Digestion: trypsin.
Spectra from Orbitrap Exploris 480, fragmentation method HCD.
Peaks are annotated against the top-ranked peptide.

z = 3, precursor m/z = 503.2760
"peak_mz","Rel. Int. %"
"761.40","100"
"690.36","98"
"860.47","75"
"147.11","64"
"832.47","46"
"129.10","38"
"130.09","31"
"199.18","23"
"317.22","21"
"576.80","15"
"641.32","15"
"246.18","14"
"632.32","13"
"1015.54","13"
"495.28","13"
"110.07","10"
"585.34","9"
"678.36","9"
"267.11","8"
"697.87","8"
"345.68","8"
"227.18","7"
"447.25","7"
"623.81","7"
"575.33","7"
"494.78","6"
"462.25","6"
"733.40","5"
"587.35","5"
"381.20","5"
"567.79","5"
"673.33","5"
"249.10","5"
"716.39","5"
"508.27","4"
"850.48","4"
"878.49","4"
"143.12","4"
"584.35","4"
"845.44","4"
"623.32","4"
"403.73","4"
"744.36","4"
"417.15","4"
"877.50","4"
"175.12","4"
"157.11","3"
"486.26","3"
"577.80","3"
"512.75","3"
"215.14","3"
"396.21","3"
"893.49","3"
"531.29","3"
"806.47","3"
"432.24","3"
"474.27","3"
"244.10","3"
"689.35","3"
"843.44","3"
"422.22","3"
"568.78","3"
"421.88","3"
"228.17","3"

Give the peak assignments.
imm. H (110.07), y1-H2O+ (129.10), y1-NH3+ (130.09), y1+ (147.11), a2+ (199.18), b2+ (227.18), y8++ (508.27), y9-H2O++ (567.79), y9++ (576.80), y4+ (587.35), y10-H2O++ (632.32), y10++ (641.32), y11-NH3++ (689.35), y11++ (697.87), y5+ (716.39), y6+ (845.44), y8+ (1015.54)

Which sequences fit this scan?
LIEHGLEEFRHK
Conf.: 99%
Looks chimeric with: RFGTIDAVK/2 at m/z 503.79, with y2+ (246.18), y3+ (317.22), y4+ (432.24), b4+ (462.25), b5+ (575.33), b6+ (690.36), b7+ (761.40), y8+ (850.48), b8+ (860.47)